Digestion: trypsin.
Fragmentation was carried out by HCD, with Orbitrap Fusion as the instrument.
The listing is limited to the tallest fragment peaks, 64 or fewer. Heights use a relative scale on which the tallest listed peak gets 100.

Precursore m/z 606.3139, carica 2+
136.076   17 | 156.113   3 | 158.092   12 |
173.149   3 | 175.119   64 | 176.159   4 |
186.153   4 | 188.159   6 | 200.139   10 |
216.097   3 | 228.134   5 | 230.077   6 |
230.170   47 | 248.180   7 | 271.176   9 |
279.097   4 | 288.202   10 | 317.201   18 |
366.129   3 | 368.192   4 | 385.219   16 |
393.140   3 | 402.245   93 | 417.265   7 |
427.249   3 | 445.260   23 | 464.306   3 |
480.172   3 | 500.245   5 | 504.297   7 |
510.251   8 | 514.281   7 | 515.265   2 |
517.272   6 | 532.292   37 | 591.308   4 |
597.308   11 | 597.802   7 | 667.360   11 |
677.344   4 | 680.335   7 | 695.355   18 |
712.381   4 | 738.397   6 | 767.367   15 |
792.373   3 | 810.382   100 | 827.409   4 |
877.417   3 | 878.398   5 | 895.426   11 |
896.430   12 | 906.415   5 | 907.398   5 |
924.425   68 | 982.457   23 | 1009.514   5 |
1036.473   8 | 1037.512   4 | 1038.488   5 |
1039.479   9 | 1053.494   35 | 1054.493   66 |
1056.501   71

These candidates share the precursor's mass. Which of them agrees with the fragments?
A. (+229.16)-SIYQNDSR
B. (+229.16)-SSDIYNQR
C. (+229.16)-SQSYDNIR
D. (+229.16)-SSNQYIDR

Choice C ((+229.16)-SQSYDNIR). Matched b and y ions stand at 4 for A, 4 for B, 14 for C and 4 for D.

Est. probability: 0.99
Assignments:
immonium Y: 136.08
y1-NH3: 158.09
y1: 175.12
internal-NI-CO: 200.14
internal-QS: 216.10
internal-NI: 228.13
internal-DN: 230.08
intact tag: 230.17
y2-NH3: 271.18
internal-YD: 279.10
y2: 288.20
b1: 317.20
internal-SYD: 366.13
y3-NH3: 385.22
internal-YDN: 393.14
y3: 402.25
a2: 417.27
b2-H2O: 427.25
b2: 445.26
internal-SYDN: 480.17
y4-NH3: 500.25
a3: 504.30
b3-H2O: 514.28
b3-NH3: 515.27
y4: 517.27
b3: 532.29
p-H2O 2+: 597.31
p-NH3 2+: 597.80
a4: 667.36
b4-H2O: 677.34
y5: 680.34
b4: 695.36
y6: 767.37
b5-H2O: 792.37
b5: 810.38
y7-H2O: 877.42
y7-NH3: 878.40
y7: 895.43
a6: 896.43
b6-H2O: 906.42
b6-NH3: 907.40
b6: 924.43
a7: 1009.51
b7: 1037.51